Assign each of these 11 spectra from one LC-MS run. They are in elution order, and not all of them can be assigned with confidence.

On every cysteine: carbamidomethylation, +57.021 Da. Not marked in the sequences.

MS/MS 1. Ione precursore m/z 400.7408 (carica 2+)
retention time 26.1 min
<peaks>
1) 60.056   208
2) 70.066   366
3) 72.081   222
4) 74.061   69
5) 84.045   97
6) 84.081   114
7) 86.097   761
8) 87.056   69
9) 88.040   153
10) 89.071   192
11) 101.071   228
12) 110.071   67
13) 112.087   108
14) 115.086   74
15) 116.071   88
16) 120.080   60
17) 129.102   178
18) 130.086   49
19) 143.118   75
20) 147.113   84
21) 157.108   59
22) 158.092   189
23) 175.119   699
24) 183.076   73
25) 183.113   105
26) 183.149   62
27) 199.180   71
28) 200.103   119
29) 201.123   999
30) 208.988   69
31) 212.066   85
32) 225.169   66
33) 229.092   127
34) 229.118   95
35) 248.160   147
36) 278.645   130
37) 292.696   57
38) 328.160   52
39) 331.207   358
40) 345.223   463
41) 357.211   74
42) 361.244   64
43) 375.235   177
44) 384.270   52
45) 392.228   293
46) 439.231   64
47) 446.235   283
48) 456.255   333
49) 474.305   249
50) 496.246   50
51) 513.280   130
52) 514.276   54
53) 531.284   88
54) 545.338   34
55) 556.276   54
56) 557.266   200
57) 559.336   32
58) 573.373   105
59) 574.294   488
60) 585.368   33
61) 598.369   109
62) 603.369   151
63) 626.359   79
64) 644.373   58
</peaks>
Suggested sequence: RLADGLR
Confidence: 0.95
PTMs: none
Intensity explained: 35%
Annotated peaks: 86.10 imm(L/I), 88.04 imm(D), 112.09 imm(R-NH3), 157.11 y1-H2O, 158.09 y1-NH3, 175.12 y1, 345.22 y3, 392.23 parent-NH3²⁺, 439.23 b4-NH3, 456.26 b4, 496.25 b5-NH3, 513.28 b5, 531.28 y5, 598.37 a6, 626.36 b6, 644.37 y6
Probable co-eluting peptide: NNVVLSR, charge 2, m/z 401.23; its peaks: 229.09 b2, 328.16 b3, 375.24 y3, 474.31 y4, 573.37 y5

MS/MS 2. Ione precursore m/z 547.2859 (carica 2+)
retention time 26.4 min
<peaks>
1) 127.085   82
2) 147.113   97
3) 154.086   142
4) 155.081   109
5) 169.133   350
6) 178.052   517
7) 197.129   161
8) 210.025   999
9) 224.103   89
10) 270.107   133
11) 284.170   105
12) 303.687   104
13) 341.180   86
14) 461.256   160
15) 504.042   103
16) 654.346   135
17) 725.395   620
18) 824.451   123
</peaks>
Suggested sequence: DGPVAEQLHK
Confidence: 0.99
PTMs: none
Intensity explained: 33%
Annotated peaks: 147.11 y1, 270.11 b3, 284.17 y2, 461.26 y8²⁺, 654.35 y5, 725.40 y6, 824.45 y7

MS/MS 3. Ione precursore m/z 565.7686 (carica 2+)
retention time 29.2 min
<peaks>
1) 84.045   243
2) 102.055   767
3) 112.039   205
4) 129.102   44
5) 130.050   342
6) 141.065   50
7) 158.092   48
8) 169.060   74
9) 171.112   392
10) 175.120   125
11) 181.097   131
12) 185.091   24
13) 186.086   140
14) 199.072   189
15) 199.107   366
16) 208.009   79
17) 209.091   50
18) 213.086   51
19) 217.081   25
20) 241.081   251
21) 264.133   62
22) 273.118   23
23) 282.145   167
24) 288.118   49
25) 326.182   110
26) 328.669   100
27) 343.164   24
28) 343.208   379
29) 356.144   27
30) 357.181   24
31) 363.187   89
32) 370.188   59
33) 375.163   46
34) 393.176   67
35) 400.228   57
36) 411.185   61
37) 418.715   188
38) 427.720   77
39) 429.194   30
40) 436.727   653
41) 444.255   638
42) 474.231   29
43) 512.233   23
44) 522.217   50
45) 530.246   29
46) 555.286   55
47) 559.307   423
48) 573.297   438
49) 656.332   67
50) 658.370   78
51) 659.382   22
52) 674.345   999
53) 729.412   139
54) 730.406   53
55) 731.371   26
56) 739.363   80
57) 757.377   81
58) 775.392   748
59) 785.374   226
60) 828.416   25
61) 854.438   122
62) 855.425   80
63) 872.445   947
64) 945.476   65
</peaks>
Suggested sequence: (ac)-SEPTTETPAR
Confidence: 0.99
PTMs: acetylation on the N-terminus
Intensity explained: 73%
Annotated peaks: 84.05 imm(E-H2O), 102.06 a1, 130.05 b1, 158.09 y1-NH3, 171.11 int. PT-CO, 175.12 y1, 181.10 int. PT-H2O, 199.11 int. PT, 241.08 b2-H2O, 326.18 y3-NH3, 328.67 y6-H2O²⁺, 343.21 y3, 356.14 b3, 427.72 y8-H2O²⁺, 429.19 int. EPTT, 436.73 y8²⁺, 444.26 y4, 530.25 int. PTTET, 555.29 y5-H2O, 573.30 y5, 656.33 y6-H2O, 674.35 y6, 757.38 y7-H2O, 775.39 y7, 854.44 y8-H2O, 855.43 y8-NH3, 872.45 y8

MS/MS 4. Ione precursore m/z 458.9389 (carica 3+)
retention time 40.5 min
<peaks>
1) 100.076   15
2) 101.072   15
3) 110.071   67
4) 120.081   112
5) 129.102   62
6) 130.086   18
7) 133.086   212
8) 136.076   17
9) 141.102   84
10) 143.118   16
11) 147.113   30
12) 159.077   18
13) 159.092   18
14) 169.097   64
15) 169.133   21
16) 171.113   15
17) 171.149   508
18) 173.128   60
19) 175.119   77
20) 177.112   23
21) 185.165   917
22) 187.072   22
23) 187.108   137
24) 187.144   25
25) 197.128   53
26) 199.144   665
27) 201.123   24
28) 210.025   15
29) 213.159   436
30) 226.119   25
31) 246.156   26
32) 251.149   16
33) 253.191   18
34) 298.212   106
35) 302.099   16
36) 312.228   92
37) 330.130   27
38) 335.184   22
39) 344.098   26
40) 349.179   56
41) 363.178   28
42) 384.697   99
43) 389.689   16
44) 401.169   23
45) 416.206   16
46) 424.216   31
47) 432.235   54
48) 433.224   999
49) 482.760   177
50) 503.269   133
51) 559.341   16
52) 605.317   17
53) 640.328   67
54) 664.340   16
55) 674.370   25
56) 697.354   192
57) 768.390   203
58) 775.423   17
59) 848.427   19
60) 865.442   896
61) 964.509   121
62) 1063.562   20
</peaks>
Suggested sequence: LVVVVPAGHAWAR
Confidence: 0.99
PTMs: none
Intensity explained: 84%
Annotated peaks: 110.07 imm(H), 141.10 int. PA-CO, 159.09 imm(W), 169.10 int. PA, 169.13 int. VP-CO, 171.15 int. VV-CO, 175.12 y1, 185.17 a2, 197.13 int. VP, 199.14 int. VV, 213.16 b2, 226.12 int. PAG, 246.16 y2, 298.21 int. VVV, 312.23 b3, 349.18 y6²⁺, 363.18 int. PAGH, 384.70 y7²⁺, 432.24 y3, 433.22 y8²⁺, 482.76 y9²⁺, 503.27 y4, 640.33 y5, 697.35 y6, 768.39 y7, 865.44 y8, 964.51 y9

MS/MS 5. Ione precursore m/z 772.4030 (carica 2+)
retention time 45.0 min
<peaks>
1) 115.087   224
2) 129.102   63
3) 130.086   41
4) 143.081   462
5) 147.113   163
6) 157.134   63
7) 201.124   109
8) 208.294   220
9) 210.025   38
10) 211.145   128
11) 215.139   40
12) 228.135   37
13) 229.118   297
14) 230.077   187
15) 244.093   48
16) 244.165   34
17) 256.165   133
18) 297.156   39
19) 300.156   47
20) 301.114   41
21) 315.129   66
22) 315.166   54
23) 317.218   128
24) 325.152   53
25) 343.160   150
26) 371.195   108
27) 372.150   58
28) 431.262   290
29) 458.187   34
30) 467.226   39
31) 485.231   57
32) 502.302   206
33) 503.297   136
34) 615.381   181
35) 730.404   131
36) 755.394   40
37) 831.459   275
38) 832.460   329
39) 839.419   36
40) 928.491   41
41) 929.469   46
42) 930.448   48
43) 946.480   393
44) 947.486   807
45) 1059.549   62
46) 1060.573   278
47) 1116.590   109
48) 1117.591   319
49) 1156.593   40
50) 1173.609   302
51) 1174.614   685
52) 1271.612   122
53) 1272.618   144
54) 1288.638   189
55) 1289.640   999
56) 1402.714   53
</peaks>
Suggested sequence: AAIDGGLDTDLANGLK
Confidence: 0.99
PTMs: none
Intensity explained: 45%
Annotated peaks: 115.09 a2, 129.10 y1-H2O, 130.09 y1-NH3, 143.08 b2, 147.11 y1, 228.14 int. GGL, 230.08 int. DGG, 256.17 b3, 300.16 int. AID, 317.22 y3, 343.16 int. IDGG, 371.20 b4, 431.26 y4, 467.23 b6-H2O, 485.23 b6, 502.30 y5, 615.38 y6, 730.40 y7, 831.46 y8, 929.47 y9-NH3, 946.48 y9, 1116.59 y11, 1156.59 y12-NH3, 1173.61 y12, 1271.61 y13-NH3, 1272.62 y13-NH3 iso1, 1288.64 y13

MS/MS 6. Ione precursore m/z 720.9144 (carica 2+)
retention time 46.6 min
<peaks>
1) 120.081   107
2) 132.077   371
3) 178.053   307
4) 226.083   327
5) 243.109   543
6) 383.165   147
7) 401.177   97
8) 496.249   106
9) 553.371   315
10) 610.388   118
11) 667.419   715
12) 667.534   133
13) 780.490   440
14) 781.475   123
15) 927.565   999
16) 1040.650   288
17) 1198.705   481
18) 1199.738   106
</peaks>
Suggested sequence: NQGTIFLGGPPLVK
Confidence: 0.99
PTMs: none
Intensity explained: 82%
Annotated peaks: 120.08 imm(F), 226.08 b2-NH3, 243.11 b2, 383.17 b4-H2O, 401.18 b4, 496.25 b5-H2O, 553.37 y5, 610.39 y6, 667.42 y7, 780.49 y8, 927.57 y9, 1040.65 y10, 1198.71 y12

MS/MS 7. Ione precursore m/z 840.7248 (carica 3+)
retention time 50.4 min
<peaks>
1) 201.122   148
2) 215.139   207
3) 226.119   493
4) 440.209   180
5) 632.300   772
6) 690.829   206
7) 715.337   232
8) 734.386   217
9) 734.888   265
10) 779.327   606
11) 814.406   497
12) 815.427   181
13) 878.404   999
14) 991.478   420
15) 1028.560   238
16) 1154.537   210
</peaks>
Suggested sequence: LTYDGSIFDEPQYIVM(ox)GGQNEK
Confidence: 0.90
PTMs: oxidation on M16
Intensity explained: 78%
Annotated peaks: 201.12 int. SI, 215.14 b2, 226.12 int. PQ, 632.30 y6, 715.34 y7-CH4SO, 779.33 y7, 814.41 y8-CH4SO, 878.40 y8, 991.48 y9, 1154.54 y10

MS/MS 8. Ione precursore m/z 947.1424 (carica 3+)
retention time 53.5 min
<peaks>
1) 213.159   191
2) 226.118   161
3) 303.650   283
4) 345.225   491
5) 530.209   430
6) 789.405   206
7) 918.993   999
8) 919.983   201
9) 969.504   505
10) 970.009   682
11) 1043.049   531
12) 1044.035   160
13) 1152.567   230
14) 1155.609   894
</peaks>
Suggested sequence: LGEDDPQFTPGRPIEVALDTDLDGLR
Confidence: 0.60
Other possibilities: something else (prob. 0.40)
Annotated peaks: 226.12 int. PQ, 345.23 y3, 530.21 b5, 789.41 y7, 918.99 y17²⁺, 969.50 y18²⁺, 970.01 y18²⁺ iso1, 1043.05 y19²⁺, 1155.61 y21²⁺

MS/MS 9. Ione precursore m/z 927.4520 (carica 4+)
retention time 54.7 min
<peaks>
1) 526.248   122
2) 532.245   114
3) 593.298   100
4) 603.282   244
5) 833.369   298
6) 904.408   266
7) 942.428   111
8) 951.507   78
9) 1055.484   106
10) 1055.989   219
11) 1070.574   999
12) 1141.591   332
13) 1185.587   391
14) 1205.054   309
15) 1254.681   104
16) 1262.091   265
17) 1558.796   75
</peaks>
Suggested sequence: IFWDNAYAVHHLTDAEPELADLPALATEAGNADR
Confidence: 0.60
Other possibilities: something else (prob. 0.40)
Annotated peaks: 526.25 int. PELAD, 532.25 y5, 593.30 y12²⁺, 603.28 y6, 833.37 y8, 904.41 y9, 942.43 b16²⁺, 1055.48 b18²⁺, 1055.99 b18²⁺ iso1, 1185.59 y12, 1205.05 b21²⁺

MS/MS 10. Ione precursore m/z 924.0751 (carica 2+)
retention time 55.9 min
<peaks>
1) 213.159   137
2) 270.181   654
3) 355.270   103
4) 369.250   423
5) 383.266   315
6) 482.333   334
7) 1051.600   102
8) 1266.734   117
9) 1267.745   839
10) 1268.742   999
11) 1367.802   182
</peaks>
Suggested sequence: LVGLVVPAAEINQILVAK
Confidence: 0.90
PTMs: none
Intensity explained: 50%
Annotated peaks: 213.16 b2, 270.18 b3, 355.27 a4, 369.25 int. VGLV, 383.27 b4, 482.33 b5, 1266.73 y12

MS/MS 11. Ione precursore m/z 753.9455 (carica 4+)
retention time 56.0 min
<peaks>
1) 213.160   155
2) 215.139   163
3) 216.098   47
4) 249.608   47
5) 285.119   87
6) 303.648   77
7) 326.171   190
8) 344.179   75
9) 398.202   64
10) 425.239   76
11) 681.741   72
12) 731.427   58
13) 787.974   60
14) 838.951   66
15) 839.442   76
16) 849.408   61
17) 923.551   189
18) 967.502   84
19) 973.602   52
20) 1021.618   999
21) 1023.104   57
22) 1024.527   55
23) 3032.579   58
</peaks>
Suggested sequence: ELTVITNSIPVASILATRPGITLHILGGR
Confidence: 0.60
Other possibilities: something else (prob. 0.40)
Annotated peaks: 213.16 int. VI, 215.14 a2, 216.10 int. TN, 326.17 b3-H2O, 344.18 b3, 425.24 b4-H2O, 731.43 y14²⁺, 787.97 y15²⁺, 923.55 y18²⁺, 1021.62 y20²⁺

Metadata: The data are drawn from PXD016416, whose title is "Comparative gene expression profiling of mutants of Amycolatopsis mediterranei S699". Sample source (organism): Amycolatopsis mediterranei S699. Proteome profiling compares wild type Amycolatopsis mediterranei S699 with the mutant DCO#34, which produces 24-desmethylrifamycin B, at 42 h and 96 h of growth to study how rifamycin and its analog are made. A strain that does not produce the analog serves as negative control. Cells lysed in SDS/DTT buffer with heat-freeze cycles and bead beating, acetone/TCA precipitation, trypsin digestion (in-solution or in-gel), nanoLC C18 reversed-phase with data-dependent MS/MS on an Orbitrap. The sample: material: cells. Enzyme used for proteolysis: trypsin. What were the spectra measured on? Q Exactive.